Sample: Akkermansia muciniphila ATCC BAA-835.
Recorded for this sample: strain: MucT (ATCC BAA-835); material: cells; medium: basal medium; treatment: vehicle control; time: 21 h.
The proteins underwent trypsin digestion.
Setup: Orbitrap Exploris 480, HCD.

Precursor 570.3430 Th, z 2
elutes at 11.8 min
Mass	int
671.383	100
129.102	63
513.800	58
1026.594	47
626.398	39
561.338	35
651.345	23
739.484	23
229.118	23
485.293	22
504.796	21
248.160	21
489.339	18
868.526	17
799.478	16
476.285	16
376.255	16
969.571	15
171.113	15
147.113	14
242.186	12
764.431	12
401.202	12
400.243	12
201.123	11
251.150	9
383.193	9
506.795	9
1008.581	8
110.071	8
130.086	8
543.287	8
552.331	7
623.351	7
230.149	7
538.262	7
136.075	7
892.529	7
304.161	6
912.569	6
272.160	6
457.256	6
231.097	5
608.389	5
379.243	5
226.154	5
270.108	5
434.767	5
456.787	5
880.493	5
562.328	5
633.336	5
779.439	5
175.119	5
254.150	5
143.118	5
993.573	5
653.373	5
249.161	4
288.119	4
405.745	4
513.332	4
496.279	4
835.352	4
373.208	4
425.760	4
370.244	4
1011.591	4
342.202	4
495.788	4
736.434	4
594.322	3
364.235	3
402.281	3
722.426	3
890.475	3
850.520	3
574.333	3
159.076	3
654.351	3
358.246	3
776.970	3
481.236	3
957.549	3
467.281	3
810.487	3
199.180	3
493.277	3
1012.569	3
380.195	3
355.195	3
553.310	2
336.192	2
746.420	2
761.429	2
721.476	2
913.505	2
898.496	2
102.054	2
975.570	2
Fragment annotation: 147.11: y1 +K, 248.16: y2 +T, 376.26: y3 +K, 489.34: y4 +L, 626.40: y5 +H, 739.48: y6 +I, 370.24: y6 2+, 868.53: y7 +E, 434.77: y7 2+, 969.57: y8 +T, 485.29: y8 2+, 1026.59: y9 +G, 513.80: y9 2+, 171.11: b2 +IG, 272.16: b3 +T, 401.20: b4 +E, 651.35: b6 +IH, 764.43: b7 +L, 892.53: b8 +K, 993.57: b9 +T, 129.10: y1-H2O, 130.09: y1-NH3, 230.15: y2-H2O, 358.25: y3-H2O, 608.39: y5-H2O, 721.48: y6-H2O, 850.52: y7-H2O, 425.76: y7-H2O 2+, 476.29: y8-H2O 2+, 1008.58: y9-H2O, 504.80: y9-H2O 2+, 254.15: b3-H2O, 383.19: b4-H2O, 496.28: b5-H2O, 633.34: b6-H2O, 746.42: b7-H2O, 975.57: b9-H2O, 143.12: a2, 373.21: a4, 623.35: a6, 736.43: a7, 561.34: parent-H2O 2+, 159.08: int(GT), 231.10: int(TE), 242.19: int(LK), 251.15: int(IH), 270.11: int(GTE-H2O), 288.12: int(GTE), 364.24: int(IHL), 379.24: int(HLK), 380.20: int(EIH), 493.28: int(EIHL), 102.05: imm E, 110.07: imm H
Assignment: IGTEIHLKTK
Estimated confidence: high
Chemical formula: C51H90N14O15; Monoisotopic mass: 1138.6710 Da; Precursor error: +0.4 ppm; Matched intensity: 67%; Backbone bonds with an ion: 9 of 9; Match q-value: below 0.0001; Protein: Glycine dehydrogenase (decarboxylating) (gcvP, B2UNH4); Protein's organism: Akkermansia muciniphila; Measured neutral mass: 1138.671 Da; Residues the ladder does not order: none